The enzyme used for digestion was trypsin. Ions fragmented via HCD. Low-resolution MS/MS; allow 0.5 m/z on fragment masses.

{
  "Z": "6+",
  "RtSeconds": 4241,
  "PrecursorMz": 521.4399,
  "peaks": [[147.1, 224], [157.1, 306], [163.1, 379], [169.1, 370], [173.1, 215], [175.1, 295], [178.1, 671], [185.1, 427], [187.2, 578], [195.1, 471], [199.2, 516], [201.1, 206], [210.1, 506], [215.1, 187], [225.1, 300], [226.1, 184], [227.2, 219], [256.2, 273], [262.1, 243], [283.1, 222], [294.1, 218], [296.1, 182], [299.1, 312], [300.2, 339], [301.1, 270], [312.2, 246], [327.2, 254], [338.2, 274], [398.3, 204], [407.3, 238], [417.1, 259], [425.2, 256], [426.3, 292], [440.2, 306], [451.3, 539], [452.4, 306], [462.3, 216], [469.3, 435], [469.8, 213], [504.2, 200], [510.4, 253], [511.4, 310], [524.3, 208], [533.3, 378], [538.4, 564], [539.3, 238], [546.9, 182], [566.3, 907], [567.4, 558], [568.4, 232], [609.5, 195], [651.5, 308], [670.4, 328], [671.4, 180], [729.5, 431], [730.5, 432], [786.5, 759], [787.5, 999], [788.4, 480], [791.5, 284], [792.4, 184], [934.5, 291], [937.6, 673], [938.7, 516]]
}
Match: LLSHSLLVTLAC[+57.0215]H[+57.0215]HPSDFTPAVHASLDK
Match confidence: 15%
Alternatives: LLSHSLLVTLAC[+57.0215]HH[+57.0215]PSDFTPAVHASLDK (15%); something unlisted (70%)
Too few site-determining ions to place the modification firmly.
Measured neutral mass: 3122.596 Da
Matched peaks for the first candidate: y1 147.1, a2 199.2, b2 227.2, y2 262.1, b4 451.3, y4 462.3, a5 510.4, y5 533.3, b5 538.4, b5 M+1 539.3, b6 651.5, y6 670.4, y6 M+1 671.4, y21(3+) 787.5, y9 937.6, y9 M+1 938.7